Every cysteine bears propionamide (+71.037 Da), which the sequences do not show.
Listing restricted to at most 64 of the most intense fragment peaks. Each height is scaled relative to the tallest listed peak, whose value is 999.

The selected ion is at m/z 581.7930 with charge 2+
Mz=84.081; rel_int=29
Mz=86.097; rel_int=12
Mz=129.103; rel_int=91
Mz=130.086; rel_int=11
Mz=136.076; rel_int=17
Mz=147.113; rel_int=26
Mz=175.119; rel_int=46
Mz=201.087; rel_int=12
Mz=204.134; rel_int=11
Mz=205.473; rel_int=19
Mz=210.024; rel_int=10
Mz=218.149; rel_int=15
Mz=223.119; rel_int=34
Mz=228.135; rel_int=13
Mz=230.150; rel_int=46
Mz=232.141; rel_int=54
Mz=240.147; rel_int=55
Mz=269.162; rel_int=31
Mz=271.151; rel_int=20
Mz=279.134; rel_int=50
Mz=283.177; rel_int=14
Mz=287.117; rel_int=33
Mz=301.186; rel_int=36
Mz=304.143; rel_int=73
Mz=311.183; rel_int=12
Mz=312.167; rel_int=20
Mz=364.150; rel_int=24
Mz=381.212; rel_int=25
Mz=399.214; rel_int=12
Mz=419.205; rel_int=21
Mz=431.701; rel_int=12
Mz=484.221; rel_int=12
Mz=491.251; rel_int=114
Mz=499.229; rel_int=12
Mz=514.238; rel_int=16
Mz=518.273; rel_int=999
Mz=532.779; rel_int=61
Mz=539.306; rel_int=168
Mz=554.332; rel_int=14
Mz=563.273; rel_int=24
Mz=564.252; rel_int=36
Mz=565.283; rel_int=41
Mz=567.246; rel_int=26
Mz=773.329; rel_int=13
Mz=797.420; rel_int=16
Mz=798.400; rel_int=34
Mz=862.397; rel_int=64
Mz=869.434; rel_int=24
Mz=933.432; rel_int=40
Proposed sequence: TKAPQDVEM[+15.9949]K (prob. 0.90)
Mods: oxidation on M9
Elemental formula: C48H83N13O18S
Error: +1.3 ppm
Matched intensity: 17%
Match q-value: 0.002
Protein: Uncharacterized protein C11orf98 (C11orf98, E9PRG8)
Measured neutral mass: 1161.571 Da
Residues the ladder does not order: T1-K2, P4-E8
Explained peaks: 147.113: y1 | 862.397: y7 | 431.701: y7++ | 933.432: y8 | 230.150: b2 | 301.186: b3 | 869.434: b8 | 129.103: y1-H2O | 130.086: y1-NH3 | 798.400: y7-CH4SO | 283.177: b3-H2O | 381.212: b4-NH3 | 84.081: immonium K-NH3

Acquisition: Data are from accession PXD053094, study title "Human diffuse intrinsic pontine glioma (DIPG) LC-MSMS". The sample was taken from Homo sapiens. Sample conditions: material: anti-Flag immunoprecipitate from whole-cell lysate; extract: Flag affinity pull-down, SDS-PAGE gel bands. Enzyme used for proteolysis: trypsin. Instrument: Q Exactive HF, HCD.